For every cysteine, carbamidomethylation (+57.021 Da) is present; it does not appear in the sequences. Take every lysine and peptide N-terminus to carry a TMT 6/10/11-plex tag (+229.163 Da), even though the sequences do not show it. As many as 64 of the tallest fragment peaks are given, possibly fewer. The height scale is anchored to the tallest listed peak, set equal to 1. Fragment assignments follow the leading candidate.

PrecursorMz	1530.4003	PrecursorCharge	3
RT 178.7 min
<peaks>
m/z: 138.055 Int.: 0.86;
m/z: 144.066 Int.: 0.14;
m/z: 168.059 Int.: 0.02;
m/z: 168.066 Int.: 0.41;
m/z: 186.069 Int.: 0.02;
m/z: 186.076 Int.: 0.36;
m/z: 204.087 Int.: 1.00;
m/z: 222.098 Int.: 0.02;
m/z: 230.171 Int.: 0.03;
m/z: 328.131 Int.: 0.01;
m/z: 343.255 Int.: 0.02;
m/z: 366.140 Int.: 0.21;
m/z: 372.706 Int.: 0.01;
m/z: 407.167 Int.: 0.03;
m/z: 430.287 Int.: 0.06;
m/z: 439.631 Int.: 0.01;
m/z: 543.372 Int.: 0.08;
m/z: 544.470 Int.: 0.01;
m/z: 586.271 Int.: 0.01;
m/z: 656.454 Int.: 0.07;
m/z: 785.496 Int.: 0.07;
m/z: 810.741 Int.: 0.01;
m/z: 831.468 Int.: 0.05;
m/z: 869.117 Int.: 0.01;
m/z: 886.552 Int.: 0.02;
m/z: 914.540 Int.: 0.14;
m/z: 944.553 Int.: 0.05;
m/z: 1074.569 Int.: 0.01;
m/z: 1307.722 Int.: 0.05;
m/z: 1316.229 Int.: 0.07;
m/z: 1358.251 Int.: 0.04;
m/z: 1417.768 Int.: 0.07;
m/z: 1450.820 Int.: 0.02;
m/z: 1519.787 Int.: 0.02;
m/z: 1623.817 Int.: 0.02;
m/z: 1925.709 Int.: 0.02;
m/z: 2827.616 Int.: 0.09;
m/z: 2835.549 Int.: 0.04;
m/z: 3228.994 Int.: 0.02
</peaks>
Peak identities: 138.055 HexNAc fragment oxonium; 144.066 HexNAc fragment oxonium; 168.066 HexNAc-2H2O oxonium; 186.076 HexNAc-H2O oxonium; 204.087 HexNAc oxonium; 230.171 tag ion; 343.255 b1+; 366.140 HexHexNAc oxonium; 430.287 b2+; 543.372 b3+; 656.454 b4+; 785.496 b5+; 831.468 y7+; 914.540 b6+; 944.553 y8+; 1316.229 Y0++; 1417.768 Y1++
Best match: LSLLEEPGNGTFTVILNQLTSR carrying about 1956 Da of N-glycan of unsettled composition, taking the precursor as the M+2 isotope peak (90%)
Neutral mass: 4588.179 Da

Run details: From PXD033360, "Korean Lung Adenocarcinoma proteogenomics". The sample originates from Homo sapiens. Conditions of this sample: material: lung tissue; clinical group: never-smoker lung adenocarcinoma without EGFR or ALK alteration; extract: tryptic peptides, high-pH reversed-phase fraction, global proteome; fraction: 19. Proteolysis was carried out with trypsin. The instrument was Q Exactive, and the fragmentation method was HCD.